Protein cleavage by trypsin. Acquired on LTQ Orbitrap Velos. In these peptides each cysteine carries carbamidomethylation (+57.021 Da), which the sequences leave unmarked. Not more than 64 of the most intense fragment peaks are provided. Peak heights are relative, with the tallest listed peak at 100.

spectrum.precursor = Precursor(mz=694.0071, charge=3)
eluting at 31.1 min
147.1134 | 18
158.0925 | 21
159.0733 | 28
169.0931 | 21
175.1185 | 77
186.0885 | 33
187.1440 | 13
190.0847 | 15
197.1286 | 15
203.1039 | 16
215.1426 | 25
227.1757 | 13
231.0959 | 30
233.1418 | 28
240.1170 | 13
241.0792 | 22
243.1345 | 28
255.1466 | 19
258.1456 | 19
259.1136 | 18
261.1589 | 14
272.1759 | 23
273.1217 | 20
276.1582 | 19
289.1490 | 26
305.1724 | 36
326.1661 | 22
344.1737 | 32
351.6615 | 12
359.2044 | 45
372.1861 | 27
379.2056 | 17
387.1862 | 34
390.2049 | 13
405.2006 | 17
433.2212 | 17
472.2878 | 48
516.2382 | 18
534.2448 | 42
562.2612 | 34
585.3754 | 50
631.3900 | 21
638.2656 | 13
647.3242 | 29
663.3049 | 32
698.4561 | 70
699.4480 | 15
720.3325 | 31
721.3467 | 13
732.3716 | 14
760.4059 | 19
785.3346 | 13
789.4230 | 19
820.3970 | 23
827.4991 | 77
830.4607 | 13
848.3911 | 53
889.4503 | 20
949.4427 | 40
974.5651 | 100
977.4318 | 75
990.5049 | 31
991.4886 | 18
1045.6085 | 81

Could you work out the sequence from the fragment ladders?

In neutral form, the 3+ precursor at m/z 694.0071 has a mass of 2078.999 Da.

Here is the y series, read from the C-terminus and starting from water plus a proton (19.018):
y1 147.1134: +128.0956 = K
y2 276.1582: +129.0448 = E
y3 405.2006: +129.0424 = E
y4 534.2448: +129.0442 = E
y5 647.3242: +113.0794 = L/I
y6 760.4059: +113.0817 = L/I
y7 889.4503: +129.0444 = E
y8 990.5049: +101.0546 = T
From the last y ion to the whole peptide (MH+): 1089.50 = an unread stretch

b series, reading in from the N-terminus, initial value a proton (1.007):
b(n) 433.2212: +432.2139 = an unread stretch
b(n) 562.2612: +129.0400 = E
b(n) 663.3049: +101.0437 = T
b(n) 720.3325: +57.0276 = G
b(n) 848.3911: +128.0586 = Q
b(n) 977.4318: +129.0407 = E

Between the cleavages of b 977.4318 and y 990.5049, by the precursor mass: 113.08 = L/I

From these steps alone: <gap 432.2139>ETGQELTELLEEEK. Leu and Ile weigh the same, so both are written L.

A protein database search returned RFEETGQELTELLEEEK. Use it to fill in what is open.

The gap of 432.2139 is RFE, calculated 432.212.
Calculated mass 2079.001 Da; observed 2078.999 Da.

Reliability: 0.99
Ion assignments: b8 (977.43) | b7 (848.39) | y4 (534.24) | a8 (949.44) | y3-H2O (387.19) | b4 (562.26) | b5 (663.30) | b6 (720.33) | y8 (990.50) | y5 (647.32) | a7 (820.40) | y7 (889.45) | b4-NH3²⁺ (273.12) | y2-H2O (258.15) | y2 (276.16) | y6 (760.41) | y4-H2O (516.24) | y1 (147.11) | y4-NH3²⁺ (259.11) | b3 (433.22) | y3 (405.20) | y3²⁺ (203.10) | b6-H2O²⁺ (351.66)
Probably mixed in: ASGQAFELILSPR [z=2] - y1 (175.12) | y3 (359.20) | y4 (472.29) | y5 (585.38) | y6 (698.46) | y7 (827.50) | y8 (974.57) | y9 (1045.61)